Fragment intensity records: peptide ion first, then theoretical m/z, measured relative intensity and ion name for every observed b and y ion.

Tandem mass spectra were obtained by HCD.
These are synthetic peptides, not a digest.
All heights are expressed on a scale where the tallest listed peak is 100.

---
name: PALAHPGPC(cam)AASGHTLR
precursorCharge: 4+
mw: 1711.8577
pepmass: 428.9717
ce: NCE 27
ms2:
  169.097: 10  # b2
  175.119: 4  # y1
  245.642: 7  # b5++
  263.658: 9  # y4++
  282.181: 5  # b3
  288.203: 4  # y2
  292.169: 4  # y5++
  294.169: 1  # b6++
  322.679: 9  # b7++
  335.685: 6  # y6++
  353.218: 8  # b4
  357.178: 8  # y10+++
  371.204: 4  # y7++
  371.206: 4  # b8++
  376.186: 1  # y11+++
  389.251: 16  # y3
  406.722: 5  # y8++
  408.536: 100  # y12+++
  442.212: 3  # b14+++
  451.221: 6  # b9++
  454.223: 8  # y13+++
  475.895: 1  # b15+++
  477.902: 4  # y14+++
  486.738: 9  # y9++
  486.740: 9  # b10++
  490.277: 25  # b5
  515.597: 18  # y15+++
  522.258: 3  # b11++
  526.310: 3  # y4
  535.264: 21  # y10++
  539.276: 35  # y16+++
  563.775: 13  # y11++
  583.331: 8  # y5
  587.330: 11  # b6
  594.285: 2  # b13++
  612.301: 30  # y12++
  644.352: 2  # b7
  670.363: 10  # y6
  680.831: 1  # y13++
  716.349: 2  # y14++
  741.400: 5  # y7
  741.404: 5  # b8
  812.437: 4  # y8
  972.468: 1  # y9
  972.472: 1  # b10

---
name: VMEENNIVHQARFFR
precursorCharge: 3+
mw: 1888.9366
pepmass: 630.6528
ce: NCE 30
ms2:
  175.119: 5  # y1
  231.116: 11  # b2
  360.159: 2  # b3
  412.730: 1  # y6++
  481.259: 6  # y7++
  489.201: 1  # b4
  530.794: 10  # y8++
  587.336: 7  # y9++
  644.357: 9  # y10++
  701.379: 23  # y11++
  765.900: 35  # y12++
  830.421: 100  # y13++
  895.941: 33  # y14++

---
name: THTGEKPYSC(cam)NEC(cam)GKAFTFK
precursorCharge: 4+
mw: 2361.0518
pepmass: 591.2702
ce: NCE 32
ms2:
  147.113: 37  # y1
  239.114: 100  # b2
  294.181: 17  # y2
  340.162: 15  # b3
  395.229: 10  # y3
  397.183: 4  # b4
  457.722: 9  # b8++
  479.744: 10  # y8++
  526.226: 10  # b5
  542.297: 11  # y4
  544.266: 5  # y9++
  570.253: 32  # y14+++
  601.287: 10  # y10++
  612.952: 6  # y15+++
  613.334: 29  # y5
  638.275: 5  # b11++
  654.321: 9  # b6
  674.973: 9  # y17+++
  681.302: 15  # y11++
  702.796: 6  # b12++
  708.656: 44  # y18+++
  724.818: 34  # y12++
  739.323: 4  # b19+++
  741.429: 5  # y6
  798.451: 14  # y7
  806.350: 19  # y13++
  811.322: 8  # b14++
  854.877: 50  # y14++
  958.482: 16  # y8
  983.445: 4  # y16++
  1087.524: 5  # y9
  1201.567: 6  # y10

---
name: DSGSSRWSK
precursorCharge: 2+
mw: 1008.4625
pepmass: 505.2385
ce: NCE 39
ms2:
  147.113: 100  # y1
  203.066: 10  # b2
  234.145: 10  # y2
  404.209: 11  # y7++
  420.224: 5  # y3
  447.725: 13  # y8++
  590.253: 4  # b6
  663.357: 11  # y5
  750.389: 14  # y6
  807.411: 31  # y7

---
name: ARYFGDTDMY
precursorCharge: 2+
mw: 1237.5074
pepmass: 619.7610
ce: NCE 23
ms2:
  182.081: 44  # y1
  228.146: 2  # b2
  313.122: 22  # y2
  355.666: 1  # b6++
  391.209: 2  # b3
  406.190: 1  # b7++
  428.149: 2  # y3
  463.704: 19  # b8++
  529.224: 7  # b9++
  538.277: 6  # b4
  595.299: 2  # b5
  701.245: 1  # y6
  710.326: 10  # b6
  811.373: 7  # b7
  848.313: 1  # y7
  926.400: 100  # b8
  1011.376: 1  # y8
  1057.441: 67  # b9

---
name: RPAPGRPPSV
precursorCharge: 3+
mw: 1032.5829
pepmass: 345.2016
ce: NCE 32
ms2:
  118.086: 40  # y1
  254.161: 76  # b2
  302.171: 8  # y3
  318.190: 83  # b6++
  325.198: 92  # b3
  355.203: 24  # y7++
  366.717: 100  # b7++
  399.224: 24  # y4
  415.243: 15  # b8++
  458.759: 38  # b9++
  479.272: 21  # b5
  612.346: 55  # y6
  635.374: 12  # b6
  709.399: 17  # y7
  732.426: 23  # b7

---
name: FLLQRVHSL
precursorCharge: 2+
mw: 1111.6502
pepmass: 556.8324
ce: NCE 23
ms2:
  110.071: 4  # Imm-H
  132.102: 20  # y1
  219.134: 28  # y2
  261.160: 42  # b2
  356.193: 25  # y3
  374.244: 6  # b3
  426.756: 33  # y7++
  447.769: 100  # b7++
  455.261: 5  # y4
  483.298: 18  # y8++
  491.285: 74  # b8++
  611.362: 11  # y5
  658.404: 7  # b5
  739.421: 36  # y6
  757.472: 35  # b6
  852.505: 76  # y7
  894.531: 30  # b7

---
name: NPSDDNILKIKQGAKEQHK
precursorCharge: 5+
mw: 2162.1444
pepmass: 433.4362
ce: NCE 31
ms2:
  147.113: 100  # y1
  181.096: 4  # y4+++
  212.103: 11  # b2
  284.172: 43  # y2
  389.560: 19  # y10+++
  399.217: 25  # y7++
  412.230: 9  # y3
  432.258: 31  # y11+++
  463.246: 13  # y8++
  469.953: 66  # y12+++
  507.647: 12  # y13+++
  527.294: 29  # y9++
  529.189: 17  # b5
  545.662: 8  # y14+++
  583.836: 60  # y10++
  584.004: 9  # y15+++
  622.346: 25  # y16+++
  647.883: 29  # y11++
  651.357: 11  # y17+++
  704.425: 20  # y12++
  925.485: 8  # y8

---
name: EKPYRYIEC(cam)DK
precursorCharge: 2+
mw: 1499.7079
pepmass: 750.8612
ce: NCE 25
ms2:
  147.113: 16  # y1
  258.145: 3  # b2
  262.140: 13  # y2
  422.170: 25  # y3
  518.261: 1  # b4
  551.213: 13  # y4
  620.295: 2  # b9++
  622.292: 100  # y9++
  664.297: 4  # y5
  674.362: 3  # b5
  677.808: 28  # b10++
  686.340: 73  # y10++
  827.360: 5  # y6
  837.425: 3  # b6
  950.509: 14  # b7
  983.461: 3  # y7
  1079.552: 18  # b8
  1146.525: 3  # y8
  1239.583: 4  # b9
  1243.578: 55  # y9
  1354.610: 19  # b10